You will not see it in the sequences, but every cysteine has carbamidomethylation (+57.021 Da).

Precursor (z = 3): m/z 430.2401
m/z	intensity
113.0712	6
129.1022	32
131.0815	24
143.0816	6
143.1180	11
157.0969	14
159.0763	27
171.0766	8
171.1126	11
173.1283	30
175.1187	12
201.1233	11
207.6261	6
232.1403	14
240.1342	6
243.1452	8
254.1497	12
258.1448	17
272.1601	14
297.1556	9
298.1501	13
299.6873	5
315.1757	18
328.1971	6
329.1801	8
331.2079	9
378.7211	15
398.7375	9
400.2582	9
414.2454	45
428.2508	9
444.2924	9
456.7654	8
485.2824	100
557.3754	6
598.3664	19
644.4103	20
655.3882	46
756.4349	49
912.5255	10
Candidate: unassigned
Measured neutral mass: 1287.698 Da

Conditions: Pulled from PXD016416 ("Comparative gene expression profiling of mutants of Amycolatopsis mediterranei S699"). The sample is from Amycolatopsis mediterranei S699. Cells lysed in SDS/DTT buffer with heat-freeze cycles and bead beating, acetone/TCA precipitation, trypsin digestion (in-solution or in-gel), nanoLC C18 reversed-phase with data-dependent MS/MS on an Orbitrap. Recorded for this sample: material: cells. Protein cleavage by trypsin. The spectra were recorded on Q Exactive.